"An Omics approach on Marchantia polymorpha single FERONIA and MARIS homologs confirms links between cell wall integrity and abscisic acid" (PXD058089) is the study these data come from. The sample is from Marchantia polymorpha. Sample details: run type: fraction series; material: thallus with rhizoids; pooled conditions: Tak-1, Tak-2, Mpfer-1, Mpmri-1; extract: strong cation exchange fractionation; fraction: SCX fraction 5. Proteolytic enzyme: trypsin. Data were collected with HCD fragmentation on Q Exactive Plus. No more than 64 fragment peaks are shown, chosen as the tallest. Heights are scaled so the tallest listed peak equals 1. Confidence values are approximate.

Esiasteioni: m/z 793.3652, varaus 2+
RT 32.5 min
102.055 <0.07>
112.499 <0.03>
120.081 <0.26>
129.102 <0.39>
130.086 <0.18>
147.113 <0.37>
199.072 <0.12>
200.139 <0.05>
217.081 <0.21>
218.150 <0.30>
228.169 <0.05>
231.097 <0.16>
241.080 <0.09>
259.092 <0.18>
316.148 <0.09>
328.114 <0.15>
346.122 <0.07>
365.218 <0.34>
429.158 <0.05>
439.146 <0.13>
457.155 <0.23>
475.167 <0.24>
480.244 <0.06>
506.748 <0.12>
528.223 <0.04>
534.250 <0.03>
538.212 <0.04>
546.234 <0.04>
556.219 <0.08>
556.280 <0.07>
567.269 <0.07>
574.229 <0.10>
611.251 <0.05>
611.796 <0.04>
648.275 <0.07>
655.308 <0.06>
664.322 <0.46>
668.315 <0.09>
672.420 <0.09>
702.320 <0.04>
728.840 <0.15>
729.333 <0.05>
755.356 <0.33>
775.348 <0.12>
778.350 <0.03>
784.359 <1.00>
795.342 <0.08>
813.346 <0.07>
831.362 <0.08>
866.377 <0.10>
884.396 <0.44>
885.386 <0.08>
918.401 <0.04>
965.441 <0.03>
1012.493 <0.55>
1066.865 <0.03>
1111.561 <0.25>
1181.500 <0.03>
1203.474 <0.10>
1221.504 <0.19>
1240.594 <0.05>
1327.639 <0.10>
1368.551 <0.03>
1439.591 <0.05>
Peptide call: EESEVKESTSDFAK (near certain)
PTMs: none
Calculated mass: 1584.7155 Da
Precursor error: +0.2 ppm
Share of listed intensity explained: 87%
Bonds covered: 13 of 13
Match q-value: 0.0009
Protein: Endoplasmin homolog (AXG93_4324s1130, A0A176VZX9)
Position in protein: 31-44
Measured neutral mass: 1584.716 Da
Annotated peaks:
- a1, 102.055
- Imm-F, 120.081
- y1-H2O, 129.102
- y1-NH3, 130.086
- y1, 147.113
- int. ES-H2O, 199.072
- y2-H2O, 200.139
- int. ES, 217.081
- y2, 218.150
- int. VK, 228.169
- a2, 231.097
- b2-H2O, 241.080
- b2, 259.092
- int. SEV, 316.148
- b3-H2O, 328.114
- b3, 346.122
- y3, 365.218
- b4-H2O, 457.155
- b4, 475.167
- y4, 480.244
- y9^2, 506.748
- b5-H2O, 556.219
- y10^2, 556.280
- y5, 567.269
- b5, 574.229
- b11^2, 611.251
- y11-H2O^2, 611.796
- y12-H2O^2, 655.308
- y12^2, 664.322
- y6, 668.315
- b6, 702.320
- y13^2, 728.840
- y7, 755.356
- prec-H2O^2, 784.359
- b7, 831.362
- y8-H2O, 866.377
- y8, 884.396
- b8, 918.401
- y9, 1012.493
- y10, 1111.561
- b11, 1221.504
- y11, 1240.594
- y12, 1327.639
- b13, 1439.591